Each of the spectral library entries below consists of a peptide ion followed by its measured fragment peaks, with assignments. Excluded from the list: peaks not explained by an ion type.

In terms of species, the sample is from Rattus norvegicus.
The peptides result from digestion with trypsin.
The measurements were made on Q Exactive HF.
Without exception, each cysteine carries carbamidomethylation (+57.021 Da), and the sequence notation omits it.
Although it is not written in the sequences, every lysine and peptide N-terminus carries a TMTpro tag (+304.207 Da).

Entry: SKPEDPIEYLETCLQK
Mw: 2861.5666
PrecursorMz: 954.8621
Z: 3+
peaks:
  231.098: 6  # int. ET
  305.215: 7  # intact tag
  451.320: 24  # y_1+
  579.379: 19  # y_2+
  692.464: 14  # y_3+
  824.549: 13  # b_2+
  852.494: 15  # y_4+
  1050.646: 7  # b_4+
  1082.585: 18  # y_6+
  1165.672: 100  # b_5+
  1195.670: 9  # y_7+
  1262.725: 7  # b_6+
  1347.815: 10  # a_7+
  1358.734: 7  # y_8+
  1375.810: 22  # b_7+
  1504.852: 57  # b_8+
  1639.921: 9  # a_9+
  1667.916: 43  # b_9+
  1697.913: 12  # y_11+
  1781.000: 20  # b_10+
Estimated confidence: 99%